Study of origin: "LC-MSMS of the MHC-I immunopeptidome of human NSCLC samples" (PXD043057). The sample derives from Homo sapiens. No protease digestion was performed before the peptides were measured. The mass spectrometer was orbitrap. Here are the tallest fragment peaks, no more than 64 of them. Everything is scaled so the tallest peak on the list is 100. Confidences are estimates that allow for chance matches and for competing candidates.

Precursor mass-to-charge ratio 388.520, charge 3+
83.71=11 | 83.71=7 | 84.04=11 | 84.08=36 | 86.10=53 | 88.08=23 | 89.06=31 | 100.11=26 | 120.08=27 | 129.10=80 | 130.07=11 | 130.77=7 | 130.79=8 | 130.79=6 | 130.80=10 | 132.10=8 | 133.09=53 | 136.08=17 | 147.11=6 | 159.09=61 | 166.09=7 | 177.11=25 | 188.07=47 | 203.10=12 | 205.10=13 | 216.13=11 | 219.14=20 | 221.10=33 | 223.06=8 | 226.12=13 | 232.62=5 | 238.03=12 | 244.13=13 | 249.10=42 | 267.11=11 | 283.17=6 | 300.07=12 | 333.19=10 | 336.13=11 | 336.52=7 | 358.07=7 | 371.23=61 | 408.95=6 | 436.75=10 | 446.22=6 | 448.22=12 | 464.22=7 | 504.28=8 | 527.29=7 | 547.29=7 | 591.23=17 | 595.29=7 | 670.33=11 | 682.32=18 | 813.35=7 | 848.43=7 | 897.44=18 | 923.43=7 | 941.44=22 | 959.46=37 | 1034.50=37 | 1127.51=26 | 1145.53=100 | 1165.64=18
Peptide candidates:
1. EHSKSFDKW, 99%
Modifications: none
Molecular formula: C53H74N14O16
Explained intensity: 31%
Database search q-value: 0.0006
Organism: Homo sapiens
Precursor neutral mass: 1162.538 Da
Order not fixed by the main ion series: S3-K4
Assignments: immonium E-18 at 84.04, immonium K-17 at 84.08, immonium F at 120.08, immonium W at 159.09, y1 at 205.10, b4-18^2+ at 232.62, b2-18 at 249.10, b2 at 267.11, y2 at 333.19, b3-18 at 336.13, y3 at 448.22, b4-18 at 464.22, y4 at 595.29, y5 at 682.32, b7-18 at 813.35, y7 at 897.44, b8-18 at 941.44, b8 at 959.46, y8 at 1034.50